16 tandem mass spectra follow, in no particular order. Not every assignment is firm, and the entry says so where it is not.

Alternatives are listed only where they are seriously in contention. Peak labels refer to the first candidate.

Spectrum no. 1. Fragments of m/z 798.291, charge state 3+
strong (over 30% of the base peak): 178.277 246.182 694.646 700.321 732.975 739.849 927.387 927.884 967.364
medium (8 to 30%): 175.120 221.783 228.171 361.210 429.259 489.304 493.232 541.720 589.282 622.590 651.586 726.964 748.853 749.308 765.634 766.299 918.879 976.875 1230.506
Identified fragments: none made
Best match: unknown

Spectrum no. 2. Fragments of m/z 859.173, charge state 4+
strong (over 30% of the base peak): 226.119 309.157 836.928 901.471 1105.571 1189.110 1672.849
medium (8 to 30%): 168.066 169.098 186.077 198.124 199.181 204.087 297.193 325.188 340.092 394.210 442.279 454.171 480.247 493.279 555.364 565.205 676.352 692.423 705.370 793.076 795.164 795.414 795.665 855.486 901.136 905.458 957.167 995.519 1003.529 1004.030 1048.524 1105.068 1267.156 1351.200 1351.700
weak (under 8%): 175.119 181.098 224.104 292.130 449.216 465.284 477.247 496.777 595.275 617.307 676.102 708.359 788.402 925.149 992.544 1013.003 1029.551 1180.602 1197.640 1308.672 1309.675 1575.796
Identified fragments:
* 175.119 = y1+ +R
* 442.279 = y4+ +PVA
* 555.364 = y5+ +L
* 692.423 = y6+ +H
* 855.486 = y7+ +Y
* 992.544 = y8+ +H
* 496.777 = y8++
* 1575.796 = y13+
* 788.402 = y13++
* 1672.849 = y14+ +P
* 836.928 = y14++
* 905.458 = y15++ +H
* 1013.003 = y17++ +SQ
* 1048.524 = y18++ +A
* 1105.068 = y19++ +L
* 1189.110 = y21++ +PA
* 793.076 = y21+++
* 1267.156 = y23++ +GV
* 1351.200 = y25++ +PA
* 901.136 = y25+++
* 957.167 = y27+++ +PA
* 340.092 = b3+ +AST[Phospho]
* 565.205 = b5+ +PQ
* 1180.602 = y21-NH3++
* 169.098 = int(PA)
* 198.124 = int(PQ-CO)
* 226.119 = int(PQ)
* 325.188 = int(PAGV)
* 394.210 = int(PQPA)
* 493.279 = int(PAPAGV)
* 901.471 = y25+++ isotope
* 1105.571 = y19++ isotope
* 1351.700 = y25++ isotope
Best match: AST[Phospho]PQPAPAGVPALASQHPPEEEVHYHLPVAR (toss-up, 55%) / AS[Phospho]TPQPAPAGVPALASQHPPEEEVHYHLPVAR (toss-up, 40%)

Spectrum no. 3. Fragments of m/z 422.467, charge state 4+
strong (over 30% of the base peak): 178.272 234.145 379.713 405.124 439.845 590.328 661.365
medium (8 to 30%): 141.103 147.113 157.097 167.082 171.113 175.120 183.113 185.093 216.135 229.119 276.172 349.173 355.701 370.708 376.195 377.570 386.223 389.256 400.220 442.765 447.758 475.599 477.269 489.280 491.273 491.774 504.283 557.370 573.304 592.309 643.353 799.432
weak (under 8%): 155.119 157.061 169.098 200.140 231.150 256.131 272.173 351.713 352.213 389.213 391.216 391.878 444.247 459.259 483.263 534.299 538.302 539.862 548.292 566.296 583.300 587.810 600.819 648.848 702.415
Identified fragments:
* 147.113 = y1+ +K
* 234.145 = y2+ +S
* 349.173 = y3+ +D
* 477.269 = y4+ +K
* 702.415 = y6+ +PK
* 351.713 = y6++
* 276.172 = b2+ +FK
* 389.256 = b3+ +I
* 504.283 = b4+ +D
* 216.135 = y2-H2O+
* 459.259 = y4-H2O+
* 386.223 = y7-H3PO4++
* 442.765 = y8-H3PO4++
* 600.819 = y11-H3PO4++
* 573.304 = b5-H2O+
* 444.247 = int(KIDS)
Best match: FKIDSNIS[Phospho]PKKDSK (near certain, 99%)

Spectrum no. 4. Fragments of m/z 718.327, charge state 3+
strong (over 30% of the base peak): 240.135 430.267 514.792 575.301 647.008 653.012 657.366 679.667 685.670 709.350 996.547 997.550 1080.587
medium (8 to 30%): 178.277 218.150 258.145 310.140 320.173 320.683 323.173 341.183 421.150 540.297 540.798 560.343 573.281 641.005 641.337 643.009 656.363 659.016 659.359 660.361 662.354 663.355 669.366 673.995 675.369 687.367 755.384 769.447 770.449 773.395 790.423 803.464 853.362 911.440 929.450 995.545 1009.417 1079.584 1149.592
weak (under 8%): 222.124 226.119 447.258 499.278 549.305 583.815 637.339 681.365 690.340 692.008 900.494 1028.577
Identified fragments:
* 218.150 = y2+ +AK
* 447.258 = y4+ +TQ
* 560.343 = y5+ +L
* 675.369 = y6+ +D
* 803.464 = y7+ +K
* 1028.577 = y9+ +PQ
* 514.792 = y9++
* 320.173 = b2+ +RY
* 549.305 = y10-H3PO4++
* 573.281 = b5-H3PO4+
* 773.395 = b7-H3PO4+
* 853.362 = b7-H2O+
* 685.670 = precursor-H3PO4+++
Best match: RYPSS[Phospho]ISSS[Phospho]PQKDLTQAK (toss-up, 45%) / RYPS[Phospho]SISSS[Phospho]PQKDLTQAK (long shot, 25%) / RYPSSIS[Phospho]SS[Phospho]PQKDLTQAK (long shot, 15%) / RYPSSISS[Phospho]S[Phospho]PQKDLTQAK (long shot, 5%)

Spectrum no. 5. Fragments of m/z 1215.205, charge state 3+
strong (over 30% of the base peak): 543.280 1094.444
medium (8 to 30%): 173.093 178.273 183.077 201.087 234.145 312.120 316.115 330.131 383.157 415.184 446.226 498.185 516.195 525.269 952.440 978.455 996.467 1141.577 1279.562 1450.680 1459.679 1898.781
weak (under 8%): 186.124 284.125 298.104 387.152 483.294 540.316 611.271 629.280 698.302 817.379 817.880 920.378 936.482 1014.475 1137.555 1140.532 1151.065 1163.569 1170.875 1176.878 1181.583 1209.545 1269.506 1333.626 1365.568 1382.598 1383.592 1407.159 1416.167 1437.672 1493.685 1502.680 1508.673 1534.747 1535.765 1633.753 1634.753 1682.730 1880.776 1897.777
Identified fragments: none made
Best match: none found

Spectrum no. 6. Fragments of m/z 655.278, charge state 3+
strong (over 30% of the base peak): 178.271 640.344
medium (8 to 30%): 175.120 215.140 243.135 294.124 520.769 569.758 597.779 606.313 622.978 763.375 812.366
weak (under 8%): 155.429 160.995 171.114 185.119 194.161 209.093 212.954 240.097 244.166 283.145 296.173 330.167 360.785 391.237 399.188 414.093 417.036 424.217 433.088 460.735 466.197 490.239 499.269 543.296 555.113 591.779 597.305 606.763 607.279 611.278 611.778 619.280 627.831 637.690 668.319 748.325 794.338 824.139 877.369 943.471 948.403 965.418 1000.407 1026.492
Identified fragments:
* 175.120 = y1+ +R
* 543.296 = y5+
* 640.344 = y6+ +P
* 569.758 = y10++
* 243.135 = b2+ +LE
* 330.167 = b3+ +S
* 943.471 = y9-H3PO4+
* 520.769 = y10-H3PO4++
* 611.278 = y11-H3PO4++
* 812.366 = y15-H3PO4++
* 399.188 = b4-H2O+
* 215.140 = a2+
* 611.778 = y11-H3PO4++ isotope
Best match: LESSDLT[Phospho]PPHS[Phospho]PPPSSR (likely, 80%) / LESS[Phospho]DLTPPHS[Phospho]PPPSSR (long shot, 15%)

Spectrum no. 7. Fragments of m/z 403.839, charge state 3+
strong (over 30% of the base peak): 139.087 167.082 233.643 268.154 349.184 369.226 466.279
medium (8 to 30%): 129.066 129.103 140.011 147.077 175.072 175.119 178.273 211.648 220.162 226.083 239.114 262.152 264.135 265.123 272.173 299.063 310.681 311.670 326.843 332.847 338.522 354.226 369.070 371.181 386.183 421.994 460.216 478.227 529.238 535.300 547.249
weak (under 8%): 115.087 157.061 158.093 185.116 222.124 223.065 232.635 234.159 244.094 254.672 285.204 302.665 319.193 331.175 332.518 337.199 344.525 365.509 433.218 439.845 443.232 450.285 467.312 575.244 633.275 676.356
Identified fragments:
* 175.119 = y1+ +R
* 262.152 = y2+ +S
* 349.184 = y3+ +S
* 478.227 = y4+ +E
* 285.204 = b2+ +KR
* 158.093 = y1-NH3+
* 331.175 = y3-H2O+
* 460.216 = y4-H2O+
* 547.249 = y5-H3PO4+
* 354.226 = b3-H3PO4+
* 467.312 = b4-H3PO4+
* 234.159 = b4-H3PO4++
* 371.181 = precursor-H3PO4+++
Best match: KRS[Phospho]IS[Phospho]ESSR (near certain, 98%)

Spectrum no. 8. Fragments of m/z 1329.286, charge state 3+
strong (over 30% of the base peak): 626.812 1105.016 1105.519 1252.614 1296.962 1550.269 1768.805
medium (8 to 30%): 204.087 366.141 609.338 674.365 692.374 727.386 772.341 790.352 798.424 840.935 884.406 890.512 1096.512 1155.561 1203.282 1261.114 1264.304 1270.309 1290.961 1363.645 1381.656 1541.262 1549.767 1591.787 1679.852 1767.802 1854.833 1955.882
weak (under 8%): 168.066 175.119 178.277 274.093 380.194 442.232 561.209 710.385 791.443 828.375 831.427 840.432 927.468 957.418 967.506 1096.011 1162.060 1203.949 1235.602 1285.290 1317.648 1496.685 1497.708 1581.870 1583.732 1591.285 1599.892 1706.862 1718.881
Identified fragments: none made
Best match: unknown

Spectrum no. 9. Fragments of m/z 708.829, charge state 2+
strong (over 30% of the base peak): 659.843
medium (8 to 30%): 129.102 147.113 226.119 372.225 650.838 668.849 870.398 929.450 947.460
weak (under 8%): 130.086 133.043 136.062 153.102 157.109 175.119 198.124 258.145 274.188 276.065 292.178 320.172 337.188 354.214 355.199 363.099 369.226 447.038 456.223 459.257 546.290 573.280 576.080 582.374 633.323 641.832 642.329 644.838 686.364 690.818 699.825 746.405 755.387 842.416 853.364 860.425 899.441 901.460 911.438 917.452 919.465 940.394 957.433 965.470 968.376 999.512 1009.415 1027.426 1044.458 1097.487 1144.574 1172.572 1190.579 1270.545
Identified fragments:
* 147.113 = y1+ +K
* 372.225 = y3+ +PQ
* 459.257 = y4+ +S
* 546.290 = y5+ +S
* 633.323 = y6+ +S
* 746.405 = y7+ +I
* 1097.487 = y10+ +PSS[Phospho]
* 320.172 = b2+ +RY
* 1270.545 = b11+
* 129.102 = y1-H2O+
* 130.086 = y1-NH3+
* 258.145 = y2-NH3+
* 354.214 = y3-H2O+
* 355.199 = y3-NH3+
* 999.512 = y10-H3PO4+
* 573.280 = b5-H3PO4+
* 686.364 = b6-H3PO4+
* 853.364 = b7-H2O+
* 860.425 = b8-H3PO4+
* 940.394 = b8-H2O+
* 947.460 = b9-H3PO4+
* 1027.426 = b9-H2O+
* 1172.572 = b11-H3PO4+
* 292.178 = a2+
* 659.843 = precursor-H3PO4++
* 699.825 = precursor-H2O++
* 198.124 = int(PQ-CO)
* 226.119 = int(PQ)
Best match: RYPSS[Phospho]ISSSPQK (toss-up, 60%) / RYPS[Phospho]SISSSPQK (toss-up, 40%)

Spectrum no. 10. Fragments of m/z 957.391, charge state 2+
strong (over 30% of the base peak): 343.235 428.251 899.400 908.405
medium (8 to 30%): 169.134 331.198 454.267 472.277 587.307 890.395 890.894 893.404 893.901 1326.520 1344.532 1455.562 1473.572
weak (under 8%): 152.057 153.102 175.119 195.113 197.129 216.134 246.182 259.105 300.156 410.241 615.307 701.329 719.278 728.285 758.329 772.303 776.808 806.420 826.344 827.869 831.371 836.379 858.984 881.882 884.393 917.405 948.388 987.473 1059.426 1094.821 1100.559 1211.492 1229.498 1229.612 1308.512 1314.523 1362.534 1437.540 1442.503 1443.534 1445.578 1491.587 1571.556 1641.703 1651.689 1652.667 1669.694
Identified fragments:
* 246.182 = y2+ +VK
* 343.235 = y3+ +P
* 472.277 = y4+ +E
* 587.307 = y5+ +D
* 831.371 = y7+ +ED
* 987.473 = y8+ +R
* 1100.559 = y9+ +L
* 1229.612 = y10+ +E
* 615.307 = y10++
* 701.329 = y12++ +GD
* 259.105 = b4+
* 1442.503 = b14+
* 1571.556 = b15+ +E
* 454.267 = y4-H2O+
* 836.379 = y16-H3PO4++
* 1229.498 = b13-H3PO4+
* 1344.532 = b14-H3PO4+
* 1473.572 = b15-H3PO4+
* 1669.694 = b17-H3PO4+
* 908.405 = precursor-H3PO4++
* 948.388 = precursor-H2O++
* 169.134 = int(PV-CO)
* 197.129 = int(PV)
Best match: GSGGSS[Phospho]GDELREDDEPVK (toss-up, 60%) / GSGGS[Phospho]SGDELREDDEPVK (toss-up, 40%)

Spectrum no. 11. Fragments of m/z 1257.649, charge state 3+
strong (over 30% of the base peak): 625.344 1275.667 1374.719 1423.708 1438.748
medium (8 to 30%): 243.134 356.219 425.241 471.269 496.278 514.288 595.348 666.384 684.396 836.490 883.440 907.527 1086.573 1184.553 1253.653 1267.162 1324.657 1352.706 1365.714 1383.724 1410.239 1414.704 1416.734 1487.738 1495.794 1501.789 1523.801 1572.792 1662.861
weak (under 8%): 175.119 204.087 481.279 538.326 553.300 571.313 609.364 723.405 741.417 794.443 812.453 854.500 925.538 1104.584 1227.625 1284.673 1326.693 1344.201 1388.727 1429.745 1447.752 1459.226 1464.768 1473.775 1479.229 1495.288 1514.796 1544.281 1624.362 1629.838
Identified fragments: none made
Best match: no reliable match

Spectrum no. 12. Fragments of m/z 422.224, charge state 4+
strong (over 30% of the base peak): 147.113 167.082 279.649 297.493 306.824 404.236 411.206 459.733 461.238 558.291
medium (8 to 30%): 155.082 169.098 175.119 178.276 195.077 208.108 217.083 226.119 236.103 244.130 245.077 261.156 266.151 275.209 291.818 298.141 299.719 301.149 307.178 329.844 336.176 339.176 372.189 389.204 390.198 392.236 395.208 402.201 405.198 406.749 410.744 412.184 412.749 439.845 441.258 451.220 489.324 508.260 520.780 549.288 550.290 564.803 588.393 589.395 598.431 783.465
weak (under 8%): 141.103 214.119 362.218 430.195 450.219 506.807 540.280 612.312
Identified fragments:
* 147.113 = y1+ +K
* 261.156 = y2+ +N
* 390.198 = y3+ +E
* 461.238 = y4+ +A
* 558.291 = y5+ +P
* 279.649 = y5++
* 411.206 = b7++
* 459.733 = b8++ +P
* 306.824 = b8+++
* 508.260 = b9++ +P
* 339.176 = b9+++
* 564.803 = b10++ +L
* 244.130 = y2-NH3+
* 372.189 = y3-H2O+
* 540.280 = y5-H2O+
* 441.258 = b4-H3PO4+
* 362.218 = b7-H3PO4++
* 402.201 = b7-H2O++
* 410.744 = b8-H3PO4++
* 451.220 = b8-NH3++
* 141.103 = int(PA-CO)
* 155.082 = int(GP)
* 169.098 = int(PA)
* 298.141 = int(PAE)
* 412.184 = int(PAEN)
Best match: KRSS[Phospho]PKGPPLPAENK (likely, 80%) / KRS[Phospho]SPKGPPLPAENK (long shot, 20%)

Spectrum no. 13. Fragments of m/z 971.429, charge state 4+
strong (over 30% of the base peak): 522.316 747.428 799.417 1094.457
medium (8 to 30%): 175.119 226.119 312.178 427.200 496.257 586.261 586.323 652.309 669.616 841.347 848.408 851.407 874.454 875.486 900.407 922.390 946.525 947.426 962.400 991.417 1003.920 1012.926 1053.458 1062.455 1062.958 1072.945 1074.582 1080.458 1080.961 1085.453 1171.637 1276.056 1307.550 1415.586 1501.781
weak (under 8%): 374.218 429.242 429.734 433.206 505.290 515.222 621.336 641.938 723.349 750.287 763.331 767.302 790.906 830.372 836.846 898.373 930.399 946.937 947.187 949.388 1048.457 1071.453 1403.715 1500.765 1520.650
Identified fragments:
* 175.119 = y1+ +R
* 312.178 = y2+ +H
* 522.316 = y4+ +PI
* 747.428 = y6+ +PQ
* 374.218 = y6++
* 875.486 = y7+ +Q
* 946.525 = y8+ +A
* 1074.582 = y9+ +Q
* 1171.637 = y10+ +P
* 586.323 = y10++
* 848.408 = y14++
* 900.407 = b8+
* 1415.586 = b13+
* 841.347 = b15++ +HE
* 898.373 = b16++ +N
* 962.400 = b17++ +Q
* 641.938 = b17+++
* 1012.926 = b18++ +T
* 1094.457 = b19++ +Y
* 505.290 = y4-NH3+
* 429.734 = y7-NH3++
* 1403.715 = y12-H3PO4+
* 1500.765 = y13-H3PO4+
* 799.417 = y14-H3PO4++
* 1003.920 = b18-H2O++
* 1085.453 = b19-H2O++
* 1307.550 = b23-H3PO4++
* 946.937 = precursor-H3PO4++++
* 226.119 = int(PQ)
* 750.287 = int(PPYS[Phospho]PQ)
* 947.187 = precursor-H3PO4++++ isotope
* 947.426 = precursor-H3PO4++++ 2nd isotope
* 1501.781 = y13-H3PO4+ isotope
Best match: SSEPVREDSSGM[Oxidation]HHENQTYPPYS[Phospho]PQAQPQPIHR (near certain, 99%)

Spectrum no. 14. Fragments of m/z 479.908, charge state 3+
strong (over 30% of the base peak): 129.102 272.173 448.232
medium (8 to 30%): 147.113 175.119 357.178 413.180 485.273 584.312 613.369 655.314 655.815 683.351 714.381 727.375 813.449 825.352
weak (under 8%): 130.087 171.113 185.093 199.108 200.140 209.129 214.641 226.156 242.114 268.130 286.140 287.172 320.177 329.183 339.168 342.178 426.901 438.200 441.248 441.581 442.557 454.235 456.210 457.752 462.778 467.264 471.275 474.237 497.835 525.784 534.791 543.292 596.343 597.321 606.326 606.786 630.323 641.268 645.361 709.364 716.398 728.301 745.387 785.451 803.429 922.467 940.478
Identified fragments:
* 175.119 = y1+ +R
* 272.173 = y2+ +P
* 641.268 = y5+ +STT[Phospho]
* 728.301 = y6+ +S
* 825.352 = y7+ +P
* 413.180 = y7++
* 606.786 = y11++
* 655.314 = y12++ +P
* 226.156 = b2+ +KP
* 485.273 = b5+ +TSA
* 613.369 = b6+ +K
* 543.292 = y5-H3PO4+
* 630.323 = y6-H3PO4+
* 727.375 = y7-H3PO4+
* 606.326 = y12-H3PO4++
* 209.129 = b2-NH3+
* 199.108 = b4-NH3++
* 467.264 = b5-H2O+
* 596.343 = b6-NH3+
* 534.791 = b11-H3PO4++
* 474.237 = precursor-NH3+++
* 185.093 = int(PS)
* 200.140 = int(AK)
* 268.130 = int(PTS-H2O)
* 286.140 = int(PTS)
* 287.172 = int(SAK)
* 357.178 = int(PTSA)
* 655.815 = y12++ isotope
Best match: KPTSAKPSSTT[Phospho]PR (likely, 75%) / KPTSAKPSS[Phospho]TTPR (long shot, 10%) / KPTSAKPSST[Phospho]TPR (long shot, 10%)

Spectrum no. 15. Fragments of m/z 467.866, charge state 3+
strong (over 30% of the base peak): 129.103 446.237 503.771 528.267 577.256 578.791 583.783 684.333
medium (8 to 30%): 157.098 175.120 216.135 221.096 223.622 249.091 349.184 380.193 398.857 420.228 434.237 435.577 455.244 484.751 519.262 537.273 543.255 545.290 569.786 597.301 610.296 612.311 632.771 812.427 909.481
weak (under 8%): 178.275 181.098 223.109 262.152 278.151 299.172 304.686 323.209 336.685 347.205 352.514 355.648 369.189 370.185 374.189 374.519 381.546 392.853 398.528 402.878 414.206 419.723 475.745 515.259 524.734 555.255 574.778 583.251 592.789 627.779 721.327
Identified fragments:
* 175.120 = y1+ +R
* 262.152 = y2+ +S
* 349.184 = y3+ +S
* 446.237 = y4+ +P
* 223.622 = y4++
* 355.648 = y6++ +PS[Phospho]
* 577.256 = y10++
* 627.779 = y11++ +T
* 249.091 = b2+ +M[Oxidation]T
* 515.259 = y5-H3PO4+
* 612.311 = y6-H3PO4+
* 420.228 = y8-H3PO4++
* 484.751 = y9-H3PO4++
* 524.734 = y9-H2O++
* 528.267 = y10-H3PO4++
* 578.791 = y11-H3PO4++
* 221.096 = a2+
Best match: M[Oxidation]TSERAPS[Phospho]PSSR (near certain, 99%)

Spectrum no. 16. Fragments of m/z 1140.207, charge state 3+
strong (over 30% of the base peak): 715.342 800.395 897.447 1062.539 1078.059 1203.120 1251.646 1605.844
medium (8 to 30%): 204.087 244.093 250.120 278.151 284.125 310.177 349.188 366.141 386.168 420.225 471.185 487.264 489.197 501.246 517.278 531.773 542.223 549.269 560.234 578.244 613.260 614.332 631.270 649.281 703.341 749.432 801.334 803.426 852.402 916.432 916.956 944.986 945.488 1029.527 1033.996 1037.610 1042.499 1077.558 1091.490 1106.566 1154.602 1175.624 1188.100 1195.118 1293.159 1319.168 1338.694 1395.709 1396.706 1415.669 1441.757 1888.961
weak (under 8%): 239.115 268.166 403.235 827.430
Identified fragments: none made
Best match: no reliable match

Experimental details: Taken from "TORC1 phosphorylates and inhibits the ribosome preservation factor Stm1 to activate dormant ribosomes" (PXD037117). The study's record names Saccharomyces cerevisiae and Homo sapiens. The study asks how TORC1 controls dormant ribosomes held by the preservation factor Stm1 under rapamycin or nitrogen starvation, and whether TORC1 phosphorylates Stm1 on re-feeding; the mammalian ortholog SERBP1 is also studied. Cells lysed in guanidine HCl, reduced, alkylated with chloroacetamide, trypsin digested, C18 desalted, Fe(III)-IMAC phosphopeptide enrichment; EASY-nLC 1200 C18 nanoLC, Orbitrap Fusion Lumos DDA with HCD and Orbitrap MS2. Recorded on Orbitrap Fusion Lumos.